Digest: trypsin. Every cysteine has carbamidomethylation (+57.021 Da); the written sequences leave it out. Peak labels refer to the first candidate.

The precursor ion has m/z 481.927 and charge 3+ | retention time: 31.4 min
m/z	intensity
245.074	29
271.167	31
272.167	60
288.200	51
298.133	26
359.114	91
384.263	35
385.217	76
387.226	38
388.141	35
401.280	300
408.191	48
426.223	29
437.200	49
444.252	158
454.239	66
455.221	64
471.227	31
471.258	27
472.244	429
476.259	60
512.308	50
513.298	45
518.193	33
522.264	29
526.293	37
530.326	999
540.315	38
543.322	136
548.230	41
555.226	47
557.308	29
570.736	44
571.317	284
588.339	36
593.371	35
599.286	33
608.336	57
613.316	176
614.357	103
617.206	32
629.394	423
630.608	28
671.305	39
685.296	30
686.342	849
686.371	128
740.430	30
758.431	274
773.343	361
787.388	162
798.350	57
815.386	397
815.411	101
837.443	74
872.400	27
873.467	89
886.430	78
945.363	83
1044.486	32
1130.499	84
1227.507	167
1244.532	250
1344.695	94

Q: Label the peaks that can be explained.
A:
mz,ion
245.074,int. DE
288.200,y2
384.263,y3-NH3
385.217,b3
401.280,y3
408.191,b7++
444.252,a4
454.239,b4-H2O
455.221,b4-NH3
472.244,b4
476.259,p-NH3+++
512.308,y4-H2O
513.298,y4-NH3
522.264,b9++
530.326,y4
543.322,a5
571.317,b5
629.394,y5
686.342,b6
740.430,y6-H2O
758.431,y6
787.388,a7
798.350,b7-NH3
815.386,b7
873.467,y7

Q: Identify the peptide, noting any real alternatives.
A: RVESVDEVEIIR 99%

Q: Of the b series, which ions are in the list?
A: b3, b4, b5, b6, b7 and b9.

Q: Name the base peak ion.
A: m/z 530.326 represents y4, namely the last 4 residues (EIIR), charge 1+.

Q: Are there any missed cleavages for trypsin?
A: Count: 1. Location: after R1.